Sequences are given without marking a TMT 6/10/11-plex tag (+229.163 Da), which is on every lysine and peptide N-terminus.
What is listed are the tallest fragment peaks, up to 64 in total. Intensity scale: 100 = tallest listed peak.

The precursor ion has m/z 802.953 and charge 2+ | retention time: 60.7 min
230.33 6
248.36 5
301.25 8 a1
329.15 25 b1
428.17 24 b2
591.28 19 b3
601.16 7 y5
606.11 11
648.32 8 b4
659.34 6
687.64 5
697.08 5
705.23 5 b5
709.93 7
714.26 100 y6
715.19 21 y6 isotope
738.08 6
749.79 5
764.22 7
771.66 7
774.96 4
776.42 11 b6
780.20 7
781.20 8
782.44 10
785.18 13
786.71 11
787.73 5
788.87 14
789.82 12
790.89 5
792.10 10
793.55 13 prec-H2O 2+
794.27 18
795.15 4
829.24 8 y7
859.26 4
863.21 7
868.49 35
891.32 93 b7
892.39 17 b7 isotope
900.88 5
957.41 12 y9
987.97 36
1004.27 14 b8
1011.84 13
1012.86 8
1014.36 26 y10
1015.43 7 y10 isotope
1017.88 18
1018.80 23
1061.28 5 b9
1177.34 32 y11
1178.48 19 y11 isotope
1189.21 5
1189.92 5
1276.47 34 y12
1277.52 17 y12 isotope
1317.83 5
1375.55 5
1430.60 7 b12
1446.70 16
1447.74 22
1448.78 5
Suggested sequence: VVYGGADIGQQIR
Certainty: confident
Competing matches: none in contention
Mods: only the fixed ones; Cleavages seen: 10 of 12; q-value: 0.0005; Specificity: one end was not made by the enzyme

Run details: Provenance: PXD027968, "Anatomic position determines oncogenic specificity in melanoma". The sample analysed here came from Homo sapiens. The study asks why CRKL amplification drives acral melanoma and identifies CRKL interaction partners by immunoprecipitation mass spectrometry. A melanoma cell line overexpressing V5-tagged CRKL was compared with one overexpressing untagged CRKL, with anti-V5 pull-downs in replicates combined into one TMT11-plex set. Sample conditions: strain: WM3918; material: melanoma cells; genotype: CRKL overexpression; extract: anti-V5 immunoprecipitation; multiplexed groups: V5-tagged CRKL bait (6 replicates) and untagged CRKL control (5 replicates). The digestion used trypsin. These are CID spectra acquired on Orbitrap Fusion Lumos. Fragment m/z values are accurate only to about 0.5.